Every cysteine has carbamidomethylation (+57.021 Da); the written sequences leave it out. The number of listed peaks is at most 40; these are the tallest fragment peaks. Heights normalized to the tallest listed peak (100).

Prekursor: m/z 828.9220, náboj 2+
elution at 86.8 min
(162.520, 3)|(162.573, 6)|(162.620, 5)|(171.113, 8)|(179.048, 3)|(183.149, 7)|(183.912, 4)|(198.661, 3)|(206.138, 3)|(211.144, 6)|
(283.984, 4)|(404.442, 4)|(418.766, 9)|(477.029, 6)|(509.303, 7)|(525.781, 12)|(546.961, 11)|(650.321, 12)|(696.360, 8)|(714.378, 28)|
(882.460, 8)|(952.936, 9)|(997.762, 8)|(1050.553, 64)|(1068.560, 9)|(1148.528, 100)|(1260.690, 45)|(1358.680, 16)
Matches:
- VAQPLPAVS(+79.97)PGGLQDK (fairly confident, 90%)
Formula: C70H118N19O25P | Calculated monoisotopic mass: 1655.8284 Da | Error: +0.6 ppm | Share of listed intensity explained: 76% | Backbone bonds with an ion: 4 of 15 | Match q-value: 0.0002 | Source protein: C-terminal-binding protein 2 (LOC113060909, A0A6P6LN33) | Residues the ladder does not order: V1-A2, P4-L5, P6-S9, P10-K16
Assignments: 171.11: b2+, 183.15: internal PL-CO, 211.14: internal PL, 509.30: b5+, 525.78: y11-H3PO4++, 696.36: y7-H2O+, 714.38: y7+, 882.46: y9-H3PO4+, 1050.55: y11-H3PO4+, 1148.53: y11+, 1260.69: y13-H3PO4+, 1358.68: y13+

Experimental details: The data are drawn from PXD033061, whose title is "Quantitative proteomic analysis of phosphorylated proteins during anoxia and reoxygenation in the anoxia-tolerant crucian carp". The sample analysed here came from Carassius carassius. Experimental condition: material: brain; extract: phosphopeptides (TiO2 enrichment). The sample was digested using trypsin. Mass spectrometer used: Q Exactive.